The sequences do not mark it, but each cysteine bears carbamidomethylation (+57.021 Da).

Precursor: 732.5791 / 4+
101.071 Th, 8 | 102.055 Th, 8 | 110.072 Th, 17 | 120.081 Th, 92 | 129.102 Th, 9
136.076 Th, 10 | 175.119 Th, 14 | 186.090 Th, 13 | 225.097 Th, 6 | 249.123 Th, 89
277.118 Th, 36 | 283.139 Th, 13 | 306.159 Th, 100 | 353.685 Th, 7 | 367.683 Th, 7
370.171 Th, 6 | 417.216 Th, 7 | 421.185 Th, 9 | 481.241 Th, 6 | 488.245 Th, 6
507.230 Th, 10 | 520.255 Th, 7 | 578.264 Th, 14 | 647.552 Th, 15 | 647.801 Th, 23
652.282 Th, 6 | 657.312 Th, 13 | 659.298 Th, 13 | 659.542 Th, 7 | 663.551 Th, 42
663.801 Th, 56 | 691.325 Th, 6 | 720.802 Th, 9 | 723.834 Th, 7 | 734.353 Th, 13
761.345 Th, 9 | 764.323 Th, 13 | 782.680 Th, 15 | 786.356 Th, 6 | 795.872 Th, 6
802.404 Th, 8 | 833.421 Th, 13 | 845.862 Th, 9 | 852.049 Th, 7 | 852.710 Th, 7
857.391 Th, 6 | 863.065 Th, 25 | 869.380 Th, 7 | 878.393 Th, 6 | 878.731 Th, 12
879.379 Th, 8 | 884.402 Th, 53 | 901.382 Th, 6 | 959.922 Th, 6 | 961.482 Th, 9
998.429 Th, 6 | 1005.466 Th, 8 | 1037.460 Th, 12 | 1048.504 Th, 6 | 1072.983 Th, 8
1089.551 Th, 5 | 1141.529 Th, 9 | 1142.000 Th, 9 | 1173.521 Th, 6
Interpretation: FEPGQSHAGVVQYSHNQM[Oxidation]QEHVDMR
ID confidence: 0.99
Mods: oxidation on M18; Molecular formula: C123H183N39O41S2; Calculated monoisotopic mass: 2926.2875 Da; Precursor mass error: -0.1 ppm; Explained intensity: 69%; Organism: Mus musculus; Precursor neutral mass: 2926.287 Da; Stretches of unproven order: F1-E2, G4-S6, G9-Q12, N16-Q19
Labelled peaks: y2 = 306.159 | imm(F) = 120.081 | a2 = 249.123 | y23^4+ 13C = 663.801 | y23^3+ = 884.402 | y23^4+ = 663.551 | b2 = 277.118 | imm(H) = 110.072 | int(PGQSHA) = 578.264 | y1 = 175.119 | int(PGQ) = 283.139 | y12^2+ = 764.323 | y5 = 657.312 | y17^2+ = 1037.460 | int(PGQSH) = 507.230 | imm(Y) = 136.076 | y3 = 421.185 | y11^2+ = 720.802 | y13^2+ = 845.862 | y19^3+ = 761.345 | imm(Q) = 101.071 | y18^2+ = 1072.983 | y17-64^2+ = 1005.466 | imm(E) = 102.055 | y22^3+ = 852.049 | y4 = 520.255 | y6 = 786.356 | int(PGQS) = 370.171 | int(SH) = 225.097 | y10^2+ = 652.282

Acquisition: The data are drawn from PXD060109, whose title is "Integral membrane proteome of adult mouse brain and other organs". Organism of origin: Mus musculus. Experimental condition: genotype: wild type; material: bladder; extract: integral membrane fraction (carbonate-extracted); time: adult. For digestion, trypsin was used.